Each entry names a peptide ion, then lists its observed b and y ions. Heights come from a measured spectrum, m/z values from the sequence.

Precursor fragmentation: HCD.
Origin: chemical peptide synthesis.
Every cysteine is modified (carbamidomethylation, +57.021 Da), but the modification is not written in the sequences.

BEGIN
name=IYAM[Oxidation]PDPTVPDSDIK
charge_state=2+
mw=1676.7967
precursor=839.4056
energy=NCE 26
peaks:
mz=147.113 | ab=24 | label=y1
mz=260.197 | ab=73 | label=y2
mz=277.155 | ab=136 | label=b2
mz=348.192 | ab=376 | label=b3
mz=375.224 | ab=10 | label=y3
mz=462.256 | ab=54 | label=y4
mz=486.256 | ab=44 | label=y9^2
mz=495.227 | ab=402 | label=b4
mz=543.769 | ab=7 | label=y10^2
mz=577.283 | ab=12 | label=y5
mz=592.296 | ab=192 | label=y11^2
mz=665.813 | ab=189 | label=y12^2
mz=674.336 | ab=663 | label=y6
mz=701.332 | ab=49 | label=y13^2
mz=707.307 | ab=70 | label=b6
mz=773.404 | ab=43 | label=y7
mz=782.864 | ab=33 | label=y14^2
mz=874.452 | ab=18 | label=y8
mz=905.407 | ab=10 | label=b8
mz=971.504 | ab=462 | label=y9
mz=1004.476 | ab=143 | label=b9
mz=1086.531 | ab=33 | label=y10
mz=1183.584 | ab=999 | label=y11
mz=1216.555 | ab=6 | label=b11
mz=1330.620 | ab=41 | label=y12
mz=1401.657 | ab=63 | label=y13
mz=1418.614 | ab=11 | label=b13
END

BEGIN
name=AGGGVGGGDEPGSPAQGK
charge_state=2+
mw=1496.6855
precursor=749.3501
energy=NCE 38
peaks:
mz=129.066 | ab=86 | label=b2
mz=147.113 | ab=61 | label=y1
mz=186.087 | ab=83 | label=b3
mz=204.134 | ab=222 | label=y2
mz=243.109 | ab=585 | label=b4
mz=332.193 | ab=210 | label=y3
mz=342.177 | ab=84 | label=b5
mz=399.199 | ab=32 | label=b6
mz=403.230 | ab=102 | label=y4
mz=493.233 | ab=22 | label=y10^2
mz=500.283 | ab=999 | label=y5
mz=587.315 | ab=152 | label=y6
mz=628.269 | ab=31 | label=b9
mz=644.336 | ab=83 | label=y7
mz=741.389 | ab=779 | label=y8
mz=757.311 | ab=18 | label=b10
mz=870.432 | ab=64 | label=y9
mz=985.458 | ab=19 | label=y10
mz=1042.480 | ab=49 | label=y11
mz=1099.501 | ab=61 | label=y12
mz=1156.523 | ab=193 | label=y13
END

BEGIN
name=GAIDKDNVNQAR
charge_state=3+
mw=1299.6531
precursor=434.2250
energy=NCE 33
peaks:
mz=129.066 | ab=242 | label=b2
mz=175.119 | ab=225 | label=y1
mz=242.150 | ab=37 | label=b3
mz=244.632 | ab=14 | label=y4^2
mz=246.156 | ab=211 | label=y2
mz=357.177 | ab=64 | label=b4
mz=374.215 | ab=313 | label=y3
mz=464.230 | ab=140 | label=b9^2
mz=472.749 | ab=354 | label=y8^2
mz=485.272 | ab=15 | label=b5
mz=488.258 | ab=999 | label=y4
mz=530.263 | ab=474 | label=y9^2
mz=586.805 | ab=176 | label=y10^2
mz=587.326 | ab=267 | label=y5
mz=600.299 | ab=46 | label=b6
mz=701.369 | ab=316 | label=y6
mz=714.342 | ab=201 | label=b7
mz=813.410 | ab=19 | label=b8
mz=816.396 | ab=580 | label=y7
mz=927.453 | ab=27 | label=b9
mz=944.491 | ab=75 | label=y8
mz=1059.518 | ab=56 | label=y9
END

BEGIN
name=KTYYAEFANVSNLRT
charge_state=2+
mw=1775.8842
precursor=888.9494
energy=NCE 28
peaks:
mz=230.150 | ab=227 | label=b2
mz=276.167 | ab=133 | label=y2
mz=389.251 | ab=107 | label=y3
mz=393.213 | ab=201 | label=b3
mz=503.294 | ab=127 | label=y4
mz=556.277 | ab=279 | label=b4
mz=590.326 | ab=519 | label=y5
mz=627.314 | ab=274 | label=b5
mz=689.394 | ab=219 | label=y6
mz=692.846 | ab=18 | label=y12^2
mz=756.356 | ab=299 | label=b6
mz=774.378 | ab=27 | label=y13^2
mz=803.437 | ab=563 | label=y7
mz=824.902 | ab=18 | label=y14^2
mz=829.420 | ab=276 | label=b14^2
mz=874.474 | ab=835 | label=y8
mz=903.425 | ab=210 | label=b7
mz=974.462 | ab=163 | label=b8
mz=1021.543 | ab=931 | label=y9
mz=1088.505 | ab=67 | label=b9
mz=1150.585 | ab=838 | label=y10
mz=1187.573 | ab=111 | label=b10
mz=1221.622 | ab=999 | label=y11
mz=1274.605 | ab=42 | label=b11
mz=1384.686 | ab=634 | label=y12
mz=1388.648 | ab=31 | label=b12
mz=1501.732 | ab=30 | label=b13
mz=1547.749 | ab=520 | label=y13
mz=1648.797 | ab=359 | label=y14
END